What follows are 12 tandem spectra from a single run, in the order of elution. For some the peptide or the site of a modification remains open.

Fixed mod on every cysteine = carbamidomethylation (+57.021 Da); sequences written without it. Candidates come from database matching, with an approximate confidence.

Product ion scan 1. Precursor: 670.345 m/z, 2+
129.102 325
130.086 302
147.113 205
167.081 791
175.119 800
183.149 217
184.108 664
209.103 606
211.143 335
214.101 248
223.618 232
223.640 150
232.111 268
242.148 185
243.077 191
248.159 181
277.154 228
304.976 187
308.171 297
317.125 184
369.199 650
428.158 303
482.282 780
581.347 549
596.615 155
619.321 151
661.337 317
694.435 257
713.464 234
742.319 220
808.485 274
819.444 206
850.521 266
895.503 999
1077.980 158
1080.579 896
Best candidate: QMGQSNLVLGHR (almost certain, 99%)
Mods: none
Share of listed intensity explained: 54%
Backbone bonds with an ion: 9 of 11
Organism: Mus musculus
Residues whose order the peaks leave open: Q1-M2, G10-H11
Assignments:
129.102 325 ?
130.086 302 ?
147.113 205 ?
167.081 791 ?
175.119 800 y1
183.149 217 ?
184.108 664 ?
209.103 606 ?
211.143 335 ?
214.101 248 ?
223.618 232 ?
223.640 150 ?
232.111 268 a2
242.148 185 ?
243.077 191 b2-NH3
248.159 181 ?
277.154 228 ?
304.976 187 ?
308.171 297 int LGH
317.125 184 b3
369.199 650 y3
428.158 303 b4-NH3
482.282 780 y4
581.347 549 y5
596.615 155 ?
619.321 151 ?
661.337 317 p-H2O 2+
694.435 257 y6
713.464 234 ?
742.319 220 b7-NH3
808.485 274 y7
819.444 206 ?
850.521 266 ?
895.503 999 y8
1077.980 158 ?
1080.579 896 y10

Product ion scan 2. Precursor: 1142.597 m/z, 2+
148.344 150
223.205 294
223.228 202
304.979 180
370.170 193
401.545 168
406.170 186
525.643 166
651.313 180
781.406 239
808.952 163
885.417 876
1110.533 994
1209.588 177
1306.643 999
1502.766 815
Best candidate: ILQGPSANPVPVPQPHSSAQMK isolated at M+1 (highly likely, 90%)
Mods: none
Share of listed intensity explained: 75%
Backbone bonds with an ion: 6 of 21
Organism: Mus musculus
Residues whose order the peaks leave open: I1-N8, P9-V10, P13-Q14, P15-H16, S17-K22
Assignments:
148.344 150 ?
223.205 294 ?
223.228 202 ?
304.979 180 ?
370.170 193 int QGPS
401.545 168 ?
406.170 186 ?
525.643 166 ?
651.313 180 y6
781.406 239 b8
808.952 163 ?
885.417 876 y8
1110.533 994 y10
1209.588 177 y11
1306.643 999 y12
1502.766 815 y14

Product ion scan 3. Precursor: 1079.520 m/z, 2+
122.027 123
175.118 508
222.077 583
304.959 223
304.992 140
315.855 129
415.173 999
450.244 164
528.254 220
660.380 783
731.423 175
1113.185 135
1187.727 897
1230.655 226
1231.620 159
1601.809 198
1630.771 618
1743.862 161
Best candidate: YNHLGNNDGQNLSAPLQFR (highly likely, 90%)
Mods: none
Share of listed intensity explained: 60%
Backbone bonds with an ion: 7 of 18
Organism: Mus musculus
Residues whose order the peaks leave open: Y1-H3, G5-D8, G9-S13, P15-L16, Q17-F18
Assignments:
122.027 123 ?
175.118 508 y1
222.077 583 ?
304.959 223 ?
304.992 140 ?
315.855 129 ?
415.173 999 b3
450.244 164 y3
528.254 220 b4
660.380 783 y5
731.423 175 y6
1113.185 135 ?
1187.727 897 ?
1230.655 226 y11
1231.620 159 ?
1601.809 198 ?
1630.771 618 y15
1743.862 161 y16

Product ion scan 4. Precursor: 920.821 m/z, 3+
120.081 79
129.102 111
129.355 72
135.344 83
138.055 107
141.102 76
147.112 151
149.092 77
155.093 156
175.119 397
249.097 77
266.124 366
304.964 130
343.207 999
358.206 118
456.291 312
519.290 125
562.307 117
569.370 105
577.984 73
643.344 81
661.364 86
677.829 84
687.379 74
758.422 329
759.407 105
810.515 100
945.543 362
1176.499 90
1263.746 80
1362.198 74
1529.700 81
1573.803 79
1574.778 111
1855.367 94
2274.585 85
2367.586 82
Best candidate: APAPPQPVPPASSQGPNNNQQLLLPAR isolated at M+1 (highly likely, 90%)
Mods: none
Share of listed intensity explained: 45%
Backbone bonds with an ion: 7 of 26
Organism: Mus musculus
Residues whose order the peaks leave open: A1-Q6, P7-V8, P9-Q20, Q21-L22, P25-A26
Assignments:
120.081 79 ?
129.102 111 ?
129.355 72 ?
135.344 83 ?
138.055 107 ?
141.102 76 a2
147.112 151 ?
149.092 77 ?
155.093 156 ?
175.119 397 y1
249.097 77 ?
266.124 366 ?
304.964 130 ?
343.207 999 y3
358.206 118 ?
456.291 312 y4
519.290 125 int PPQPV
562.307 117 b6
569.370 105 y5
577.984 73 ?
643.344 81 ?
661.364 86 ?
677.829 84 ?
687.379 74 ?
758.422 329 b8
759.407 105 ?
810.515 100 y7
945.543 362 ?
1176.499 90 ?
1263.746 80 ?
1362.198 74 ?
1529.700 81 ?
1573.803 79 ?
1574.778 111 ?
1855.367 94 ?
2274.585 85 ?
2367.586 82 ?

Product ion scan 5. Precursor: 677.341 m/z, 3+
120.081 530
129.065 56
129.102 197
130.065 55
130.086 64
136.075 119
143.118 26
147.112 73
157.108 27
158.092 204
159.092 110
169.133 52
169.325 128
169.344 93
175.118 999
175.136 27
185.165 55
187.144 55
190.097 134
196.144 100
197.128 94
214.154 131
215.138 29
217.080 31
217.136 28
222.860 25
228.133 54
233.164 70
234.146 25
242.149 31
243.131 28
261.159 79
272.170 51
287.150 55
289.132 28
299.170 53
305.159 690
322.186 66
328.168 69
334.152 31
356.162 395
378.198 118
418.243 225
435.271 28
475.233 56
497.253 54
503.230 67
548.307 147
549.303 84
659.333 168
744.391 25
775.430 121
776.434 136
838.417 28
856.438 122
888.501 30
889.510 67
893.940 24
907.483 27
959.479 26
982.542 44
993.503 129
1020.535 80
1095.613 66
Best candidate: QILEGMSYLHSNMIVHR isolated at M+2 (less likely, 25%)
Assignments:
120.081 530 ?
129.065 56 ?
129.102 197 ?
130.065 55 ?
130.086 64 ?
136.075 119 immonium Y
143.118 26 ?
147.112 73 ?
157.108 27 y1-H2O
158.092 204 y1-NH3
159.092 110 ?
169.133 52 ?
169.325 128 ?
169.344 93 ?
175.118 999 y1
175.136 27 ?
185.165 55 ?
187.144 55 ?
190.097 134 ?
196.144 100 ?
197.128 94 ?
214.154 131 a2
215.138 29 ?
217.080 31 ?
217.136 28 ?
222.860 25 ?
228.133 54 ?
233.164 70 ?
234.146 25 ?
242.149 31 b2
243.131 28 ?
261.159 79 ?
272.170 51 ?
287.150 55 ?
289.132 28 ?
299.170 53 ?
305.159 690 ?
322.186 66 ?
328.168 69 ?
334.152 31 ?
356.162 395 ?
378.198 118 ?
418.243 225 ?
435.271 28 ?
475.233 56 ?
497.253 54 y8 2+
503.230 67 ?
548.307 147 ?
549.303 84 ?
659.333 168 ?
744.391 25 ?
775.430 121 ?
776.434 136 ?
838.417 28 ?
856.438 122 y7
888.501 30 ?
889.510 67 ?
893.940 24 y15 2+
907.483 27 ?
959.479 26 ?
982.542 44 ?
993.503 129 y8
1020.535 80 ?
1095.613 66 ?

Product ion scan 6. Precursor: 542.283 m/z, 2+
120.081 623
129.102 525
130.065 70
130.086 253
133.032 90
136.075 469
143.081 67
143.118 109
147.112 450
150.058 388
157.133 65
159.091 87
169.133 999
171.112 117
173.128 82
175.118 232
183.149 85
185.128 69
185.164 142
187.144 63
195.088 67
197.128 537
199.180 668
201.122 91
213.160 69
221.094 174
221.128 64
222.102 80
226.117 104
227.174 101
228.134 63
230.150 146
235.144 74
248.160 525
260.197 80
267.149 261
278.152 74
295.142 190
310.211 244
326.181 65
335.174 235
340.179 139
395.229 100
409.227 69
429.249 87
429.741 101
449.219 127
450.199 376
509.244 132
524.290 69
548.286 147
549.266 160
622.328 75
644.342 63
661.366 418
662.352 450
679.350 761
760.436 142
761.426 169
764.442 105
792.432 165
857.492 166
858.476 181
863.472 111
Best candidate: HGGSLGLGLAAM (almost certain, 99%)
Mods: none
Share of listed intensity explained: 16%
Backbone bonds with an ion: 7 of 11
Organism: Mus musculus
Residues whose order the peaks leave open: H1-G2, G3-G6
Assignments:
120.081 623 ?
129.102 525 ?
130.065 70 ?
130.086 253 ?
133.032 90 ?
136.075 469 ?
143.081 67 ?
143.118 109 ?
147.112 450 ?
150.058 388 y1
157.133 65 ?
159.091 87 ?
169.133 999 ?
171.112 117 ?
173.128 82 ?
175.118 232 ?
183.149 85 ?
185.128 69 ?
185.164 142 ?
187.144 63 ?
195.088 67 b2
197.128 537 ?
199.180 668 ?
201.122 91 ?
213.160 69 ?
221.094 174 y2
221.128 64 ?
222.102 80 ?
226.117 104 ?
227.174 101 ?
228.134 63 ?
230.150 146 ?
235.144 74 ?
248.160 525 ?
260.197 80 ?
267.149 261 ?
278.152 74 ?
295.142 190 ?
310.211 244 ?
326.181 65 ?
335.174 235 ?
340.179 139 b8 2+
395.229 100 ?
409.227 69 ?
429.249 87 ?
429.741 101 ?
449.219 127 ?
450.199 376 ?
509.244 132 b6
524.290 69 ?
548.286 147 ?
549.266 160 ?
622.328 75 b7
644.342 63 ?
661.366 418 ?
662.352 450 ?
679.350 761 b8
760.436 142 ?
761.426 169 ?
764.442 105 a9
792.432 165 b9
857.492 166 ?
858.476 181 ?
863.472 111 b10

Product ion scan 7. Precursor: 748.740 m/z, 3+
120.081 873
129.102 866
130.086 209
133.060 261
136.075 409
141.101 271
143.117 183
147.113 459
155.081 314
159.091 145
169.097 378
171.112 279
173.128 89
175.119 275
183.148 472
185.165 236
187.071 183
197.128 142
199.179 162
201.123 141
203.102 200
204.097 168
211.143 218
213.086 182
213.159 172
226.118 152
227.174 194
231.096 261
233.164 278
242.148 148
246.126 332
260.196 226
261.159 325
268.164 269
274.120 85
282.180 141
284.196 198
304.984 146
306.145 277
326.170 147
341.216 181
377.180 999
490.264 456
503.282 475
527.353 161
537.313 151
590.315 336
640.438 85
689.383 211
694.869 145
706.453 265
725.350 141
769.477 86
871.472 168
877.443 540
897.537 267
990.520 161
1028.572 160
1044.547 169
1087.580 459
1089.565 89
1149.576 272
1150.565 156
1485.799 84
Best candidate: KVSLVLEQMQPLGMVSPASTK isolated at M+1 (almost certain, 99%)
Mods: none
Share of listed intensity explained: 31%
Backbone bonds with an ion: 12 of 20
Organism: Mus musculus
Residues whose order the peaks leave open: K1-V5, G13-M14, P17-T20
Assignments:
120.081 873 ?
129.102 866 y1-H2O
130.086 209 y1-NH3
133.060 261 ?
136.075 409 ?
141.101 271 ?
143.117 183 ?
147.113 459 y1
155.081 314 ?
159.091 145 y3-H2O 2+
169.097 378 ?
171.112 279 ?
173.128 89 ?
175.119 275 ?
183.148 472 ?
185.165 236 ?
187.071 183 ?
197.128 142 ?
199.179 162 ?
201.123 141 ?
203.102 200 ?
204.097 168 ?
211.143 218 b2-NH3
213.086 182 ?
213.159 172 ?
226.118 152 ?
227.174 194 ?
231.096 261 ?
233.164 278 ?
242.148 148 ?
246.126 332 ?
260.196 226 ?
261.159 325 ?
268.164 269 int PLG
274.120 85 ?
282.180 141 ?
284.196 198 ?
304.984 146 ?
306.145 277 ?
326.170 147 ?
341.216 181 ?
377.180 999 ?
490.264 456 ?
503.282 475 y5
527.353 161 b5
537.313 151 ?
590.315 336 y6
640.438 85 b6
689.383 211 y7
694.869 145 ?
706.453 265 ?
725.350 141 ?
769.477 86 b7
871.472 168 ?
877.443 540 y9
897.537 267 b8
990.520 161 y10
1028.572 160 b9
1044.547 169 ?
1087.580 459 y11
1089.565 89 ?
1149.576 272 ?
1150.565 156 ?
1485.799 84 ?

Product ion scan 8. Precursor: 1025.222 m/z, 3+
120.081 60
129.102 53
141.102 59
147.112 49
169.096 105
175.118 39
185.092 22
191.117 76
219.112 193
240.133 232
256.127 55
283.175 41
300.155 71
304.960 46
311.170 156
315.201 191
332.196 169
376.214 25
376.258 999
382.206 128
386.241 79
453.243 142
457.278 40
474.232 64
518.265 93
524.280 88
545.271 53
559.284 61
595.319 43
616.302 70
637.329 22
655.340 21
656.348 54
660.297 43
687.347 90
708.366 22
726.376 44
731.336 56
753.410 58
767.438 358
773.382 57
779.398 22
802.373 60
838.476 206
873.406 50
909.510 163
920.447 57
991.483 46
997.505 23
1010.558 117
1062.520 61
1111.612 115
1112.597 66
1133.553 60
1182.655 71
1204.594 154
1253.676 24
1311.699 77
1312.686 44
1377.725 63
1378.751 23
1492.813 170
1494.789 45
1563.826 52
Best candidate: LGNPPLPRNQMGPISPGKPMFSRQVPQK isolated at M+2 (about even, 50%)
Assignments:
120.081 60 immonium F
129.102 53 y1-H2O
141.102 59 ?
147.112 49 y1
169.096 105 ?
175.118 39 ?
185.092 22 ?
191.117 76 ?
219.112 193 ?
240.133 232 ?
256.127 55 ?
283.175 41 ?
300.155 71 ?
304.960 46 ?
311.170 156 ?
315.201 191 ?
332.196 169 ?
376.214 25 ?
376.258 999 ?
382.206 128 b4
386.241 79 ?
453.243 142 ?
457.278 40 ?
474.232 64 ?
518.265 93 ?
524.280 88 ?
545.271 53 ?
559.284 61 ?
595.319 43 ?
616.302 70 ?
637.329 22 ?
655.340 21 ?
656.348 54 ?
660.297 43 ?
687.347 90 ?
708.366 22 ?
726.376 44 ?
731.336 56 ?
753.410 58 ?
767.438 358 ?
773.382 57 ?
779.398 22 ?
802.373 60 ?
838.476 206 ?
873.406 50 ?
909.510 163 ?
920.447 57 ?
991.483 46 ?
997.505 23 ?
1010.558 117 ?
1062.520 61 ?
1111.612 115 ?
1112.597 66 ?
1133.553 60 ?
1182.655 71 ?
1204.594 154 ?
1253.676 24 ?
1311.699 77 ?
1312.686 44 ?
1377.725 63 ?
1378.751 23 ?
1492.813 170 ?
1494.789 45 ?
1563.826 52 ?

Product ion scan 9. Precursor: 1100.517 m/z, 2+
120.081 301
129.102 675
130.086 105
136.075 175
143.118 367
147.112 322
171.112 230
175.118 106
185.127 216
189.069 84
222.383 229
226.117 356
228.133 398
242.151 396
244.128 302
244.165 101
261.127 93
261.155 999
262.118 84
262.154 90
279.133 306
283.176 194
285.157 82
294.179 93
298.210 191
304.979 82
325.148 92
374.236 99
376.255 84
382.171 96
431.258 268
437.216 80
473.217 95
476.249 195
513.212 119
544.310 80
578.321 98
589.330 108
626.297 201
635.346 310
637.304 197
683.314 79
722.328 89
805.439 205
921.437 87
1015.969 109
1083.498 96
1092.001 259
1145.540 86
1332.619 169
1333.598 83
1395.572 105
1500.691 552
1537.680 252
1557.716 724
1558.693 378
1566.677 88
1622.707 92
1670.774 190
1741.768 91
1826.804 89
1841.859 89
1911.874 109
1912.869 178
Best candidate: GIGMGNLGPAGMGMEGIGFGINK with a sodium ion in place of a proton (+21.982 Da) (unlocalised) (highly likely, 90%)
Organism: Mus musculus
Assignments:
120.081 301 immonium F
129.102 675 y1-H2O
130.086 105 y1-NH3
136.075 175 ?
143.118 367 a2
147.112 322 y1
171.112 230 b2
175.118 106 ?
185.127 216 ?
189.069 84 int GM
222.383 229 ?
226.117 356 int GPA
228.133 398 b3
242.151 396 ?
244.128 302 y2-NH3
244.165 101 ?
261.127 93 ?
261.155 999 y2
262.118 84 int GFG
262.154 90 ?
279.133 306 ?
283.176 194 ?
285.157 82 int GNL
294.179 93 ?
298.210 191 ?
304.979 82 ?
325.148 92 ?
374.236 99 y3
376.255 84 ?
382.171 96 ?
431.258 268 y4
437.216 80 ?
473.217 95 ?
476.249 195 ?
513.212 119 b6-NH3
544.310 80 ?
578.321 98 y5
589.330 108 ?
626.297 201 b7-NH3
635.346 310 y6
637.304 197 ?
683.314 79 b8-NH3
722.328 89 ?
805.439 205 ?
921.437 87 y19 2+
1015.969 109 ?
1083.498 96 ?
1092.001 259 p-NH3 2+
1145.540 86 ?
1332.619 169 y13
1333.598 83 ?
1395.572 105 b15
1500.691 552 y15
1537.680 252 ?
1557.716 724 y16
1558.693 378 ?
1566.677 88 ?
1622.707 92 b18
1670.774 190 y17
1741.768 91 ?
1826.804 89 b20
1841.859 89 y19
1911.874 109 ?
1912.869 178 ?

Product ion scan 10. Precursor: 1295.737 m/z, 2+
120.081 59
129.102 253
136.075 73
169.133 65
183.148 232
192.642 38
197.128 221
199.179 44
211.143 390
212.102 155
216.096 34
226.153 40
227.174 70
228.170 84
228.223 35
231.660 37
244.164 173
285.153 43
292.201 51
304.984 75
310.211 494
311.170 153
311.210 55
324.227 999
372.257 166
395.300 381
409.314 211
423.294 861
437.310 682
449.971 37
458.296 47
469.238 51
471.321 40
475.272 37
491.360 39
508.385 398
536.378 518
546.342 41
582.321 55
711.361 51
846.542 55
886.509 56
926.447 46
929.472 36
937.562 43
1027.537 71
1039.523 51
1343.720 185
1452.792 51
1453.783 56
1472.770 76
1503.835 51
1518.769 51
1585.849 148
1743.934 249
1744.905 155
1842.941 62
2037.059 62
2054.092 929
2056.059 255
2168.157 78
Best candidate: VPLLLPNVSALESQIEMGNIVKPK isolated at M+1 (almost certain, 99%)
Mods: none
Share of listed intensity explained: 83%
Backbone bonds with an ion: 12 of 23
Organism: Mus musculus
Residues whose order the peaks leave open: V1-P2, P6-V8, S9-A10, S13-E16, M17-I20, P23-K24
Assignments:
120.081 59 ?
129.102 253 y1-H2O
136.075 73 ?
169.133 65 a2
183.148 232 int PL-CO
192.642 38 ?
197.128 221 b2
199.179 44 int LL-CO
211.143 390 int PL
212.102 155 int PN
216.096 34 int SQ
226.153 40 y2-H2O
227.174 70 int LL
228.170 84 int VK
228.223 35 ?
231.660 37 ?
244.164 173 y2
285.153 43 int GNI
292.201 51 b3-H2O
304.984 75 ?
310.211 494 b3
311.170 153 int PNV
311.210 55 ?
324.227 999 int PLL
372.257 166 y3
395.300 381 a4
409.314 211 ?
423.294 861 b4
437.310 682 int PLLL
449.971 37 ?
458.296 47 ?
469.238 51 int PNVSA
471.321 40 y4
475.272 37 ?
491.360 39 ?
508.385 398 a5
536.378 518 b5
546.342 41 ?
582.321 55 int PNVSAL
711.361 51 ?
846.542 55 b8
886.509 56 y8
926.447 46 ?
929.472 36 ?
937.562 43 ?
1027.537 71 y19 2+
1039.523 51 ?
1343.720 185 y12
1452.792 51 ?
1453.783 56 ?
1472.770 76 y13
1503.835 51 ?
1518.769 51 ?
1585.849 148 y14
1743.934 249 y16
1744.905 155 ?
1842.941 62 ?
2037.059 62 y19-NH3
2054.092 929 y19
2056.059 255 ?
2168.157 78 ?

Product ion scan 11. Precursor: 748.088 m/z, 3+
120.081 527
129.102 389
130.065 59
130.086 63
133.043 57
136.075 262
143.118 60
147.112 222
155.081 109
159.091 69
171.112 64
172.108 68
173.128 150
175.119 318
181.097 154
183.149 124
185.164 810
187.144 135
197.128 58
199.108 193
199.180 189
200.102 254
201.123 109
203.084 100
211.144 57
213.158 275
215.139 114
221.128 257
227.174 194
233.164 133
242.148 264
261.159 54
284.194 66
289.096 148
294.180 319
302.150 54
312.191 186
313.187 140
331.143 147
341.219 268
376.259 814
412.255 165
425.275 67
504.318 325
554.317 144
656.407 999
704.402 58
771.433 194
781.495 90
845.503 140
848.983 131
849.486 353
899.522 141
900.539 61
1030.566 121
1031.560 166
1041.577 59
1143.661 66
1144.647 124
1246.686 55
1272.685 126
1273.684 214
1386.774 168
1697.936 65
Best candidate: no reliable match

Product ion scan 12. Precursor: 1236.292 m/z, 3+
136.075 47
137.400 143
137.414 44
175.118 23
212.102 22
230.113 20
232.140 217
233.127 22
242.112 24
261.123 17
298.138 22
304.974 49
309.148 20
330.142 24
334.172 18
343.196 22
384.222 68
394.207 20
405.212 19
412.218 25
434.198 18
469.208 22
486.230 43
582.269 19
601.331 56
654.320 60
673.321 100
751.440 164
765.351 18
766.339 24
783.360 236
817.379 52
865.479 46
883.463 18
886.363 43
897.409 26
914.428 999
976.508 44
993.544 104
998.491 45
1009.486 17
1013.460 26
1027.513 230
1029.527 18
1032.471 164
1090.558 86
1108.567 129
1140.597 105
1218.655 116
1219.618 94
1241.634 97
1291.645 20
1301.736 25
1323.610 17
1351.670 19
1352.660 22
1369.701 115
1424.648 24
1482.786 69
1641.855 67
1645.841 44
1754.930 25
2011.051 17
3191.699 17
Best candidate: GPSGLGMGLIDGMHTPLGAQGLYIQTLLPGSPAASDGR isolated at M+1 (highly likely, 90%)
Mods: none
Share of listed intensity explained: 56%
Backbone bonds with an ion: 18 of 37
Organism: Mus musculus
Residues whose order the peaks leave open: G1-S3, G4-L5, G6-I10, G12-H14, P16-L22, G30-S31, P32-A34, S35-D36
Assignments:
136.075 47 immonium Y
137.400 143 ?
137.414 44 ?
175.118 23 y1
212.102 22 int QT-H2O
230.113 20 int QT
232.140 217 y2
233.127 22 ?
242.112 24 b3
261.123 17 ?
298.138 22 ?
304.974 49 ?
309.148 20 ?
330.142 24 y3-NH3
334.172 18 int GLY
343.196 22 int IQT
384.222 68 a5
394.207 20 b5-H2O
405.212 19 int YIQ
412.218 25 b5
434.198 18 y4
469.208 22 ?
486.230 43 ?
582.269 19 b7-H2O
601.331 56 ?
654.320 60 ?
673.321 100 y7
751.440 164 ?
765.351 18 ?
766.339 24 ?
783.360 236 ?
817.379 52 y9
865.479 46 ?
883.463 18 b10
886.363 43 ?
897.409 26 y10-NH3
914.428 999 y10
976.508 44 ?
993.544 104 ?
998.491 45 b11
1009.486 17 ?
1013.460 26 ?
1027.513 230 y11
1029.527 18 ?
1032.471 164 ?
1090.558 86 ?
1108.567 129 ?
1140.597 105 y12
1218.655 116 ?
1219.618 94 ?
1241.634 97 y13
1291.645 20 ?
1301.736 25 ?
1323.610 17 b14
1351.670 19 ?
1352.660 22 y14-NH3
1369.701 115 y14
1424.648 24 b15
1482.786 69 y15
1641.855 67 ?
1645.841 44 y16
1754.930 25 ?
2011.051 17 ?
3191.699 17 ?

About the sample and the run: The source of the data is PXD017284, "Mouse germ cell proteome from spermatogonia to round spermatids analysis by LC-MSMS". organism=Mus musculus. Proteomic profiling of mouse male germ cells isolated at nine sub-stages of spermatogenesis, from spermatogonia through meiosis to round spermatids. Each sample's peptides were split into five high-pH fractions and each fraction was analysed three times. Recorded for this sample: material: male germ cells; fraction: fraction 5. The digestion used trypsin. How were the spectra acquired? On Q Exactive HF, using HCD.